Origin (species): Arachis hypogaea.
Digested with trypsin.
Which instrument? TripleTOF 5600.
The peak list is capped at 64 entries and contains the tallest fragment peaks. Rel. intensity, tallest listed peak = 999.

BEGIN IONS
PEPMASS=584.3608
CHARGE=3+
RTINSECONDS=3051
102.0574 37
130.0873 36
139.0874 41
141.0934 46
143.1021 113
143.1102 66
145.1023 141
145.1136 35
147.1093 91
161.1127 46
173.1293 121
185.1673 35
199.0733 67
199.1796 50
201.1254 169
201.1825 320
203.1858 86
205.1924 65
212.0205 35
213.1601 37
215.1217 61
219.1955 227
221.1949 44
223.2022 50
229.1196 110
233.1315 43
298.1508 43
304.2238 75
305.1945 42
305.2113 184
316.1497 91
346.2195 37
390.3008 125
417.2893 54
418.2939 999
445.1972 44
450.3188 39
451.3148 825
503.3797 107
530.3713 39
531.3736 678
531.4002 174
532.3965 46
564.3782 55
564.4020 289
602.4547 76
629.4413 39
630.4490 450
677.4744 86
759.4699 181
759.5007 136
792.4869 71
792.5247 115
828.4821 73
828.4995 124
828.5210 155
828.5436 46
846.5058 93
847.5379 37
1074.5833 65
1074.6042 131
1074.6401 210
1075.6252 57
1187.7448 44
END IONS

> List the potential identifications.
[iTRAQ8plex]-ILVESIDLIK[iTRAQ8plex] (almost certain, 99%)

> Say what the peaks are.
451.3148 y1; 564.4020 y2; 677.4744 y3; 792.5247 y4; 418.2939 b1; 531.3736 b2; 630.4490 b3; 759.5007 b4; 1074.6401 b7; 828.5210 b5-18; 390.3008 a1; 503.3797 a2; 602.4547 a3; 173.1293 int SI-28; 201.1254 int SI; 213.1601 int LV; 229.1196 int VE; 316.1497 int VES; 305.2113 whole tag